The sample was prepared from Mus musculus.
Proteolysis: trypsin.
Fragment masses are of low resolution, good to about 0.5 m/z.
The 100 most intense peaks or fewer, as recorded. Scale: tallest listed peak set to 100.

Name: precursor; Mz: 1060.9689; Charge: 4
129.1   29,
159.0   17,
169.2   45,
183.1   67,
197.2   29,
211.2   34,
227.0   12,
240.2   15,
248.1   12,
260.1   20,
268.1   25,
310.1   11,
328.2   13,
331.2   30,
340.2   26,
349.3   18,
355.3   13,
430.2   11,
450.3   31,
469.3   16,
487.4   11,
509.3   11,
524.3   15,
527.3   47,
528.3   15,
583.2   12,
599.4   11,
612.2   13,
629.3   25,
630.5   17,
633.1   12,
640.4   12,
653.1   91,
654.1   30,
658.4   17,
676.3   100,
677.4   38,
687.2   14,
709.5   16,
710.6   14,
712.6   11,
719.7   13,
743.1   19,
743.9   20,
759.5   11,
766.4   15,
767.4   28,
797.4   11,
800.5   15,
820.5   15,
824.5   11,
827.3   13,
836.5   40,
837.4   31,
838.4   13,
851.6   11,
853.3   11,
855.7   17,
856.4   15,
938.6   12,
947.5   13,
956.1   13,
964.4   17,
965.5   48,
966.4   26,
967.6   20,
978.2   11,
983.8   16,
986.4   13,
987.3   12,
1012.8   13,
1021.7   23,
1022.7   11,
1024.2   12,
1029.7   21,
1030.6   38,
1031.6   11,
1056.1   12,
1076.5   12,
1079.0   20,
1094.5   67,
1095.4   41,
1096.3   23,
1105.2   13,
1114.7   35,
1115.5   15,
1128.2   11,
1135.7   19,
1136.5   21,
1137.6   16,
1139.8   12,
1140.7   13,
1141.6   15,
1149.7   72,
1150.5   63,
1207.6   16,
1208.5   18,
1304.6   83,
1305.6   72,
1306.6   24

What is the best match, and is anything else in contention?
FKEGTC[+57.0215]QLGDQC[+57.0215]C[+57.0215]YSHSPAAPVASGDIPIEEC[+57.0215]PETTTK
Certainty: 99%

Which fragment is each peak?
{"676.3": "y6", "1304.6": "y11", "1305.6": "y11 iso1", "1149.7": "b20++", "1094.5": "y9", "965.5": "y8", "1095.4": "y9 iso1", "836.5": "y7", "677.4": "y6 iso1", "450.3": "y4", "331.2": "y3-H2O", "129.1": "y1-H2O", "966.4": "y8 iso1", "1136.5": "b10", "1135.7": "y22++", "349.3": "y3", "658.4": "y6-H2O", "964.4": "b8", "1207.6": "y10", "1137.6": "b10 iso1", "709.5": "y12++", "1140.7": "b20-H2O++", "947.5": "b8-NH3 or y8-H2O", "986.4": "b16++", "248.1": "y2", "1076.5": "y9-H2O"}

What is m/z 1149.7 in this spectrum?
The ion observed at m/z 1149.7 is b20++. It represents the first 20 residues (FKEGTCQLGDQCCYSHSPAA), charge 2+.

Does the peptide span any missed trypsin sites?
The sequence shows 1: after K2.

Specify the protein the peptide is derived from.
tRNA (guanine(26)-N(2))-dimethyltransferase (Trmt1, Q3TX08), residues 608 to 645.

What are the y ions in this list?
y2, y3, y4, y6, y7, y8, y9, y10, y11, y12 and y22.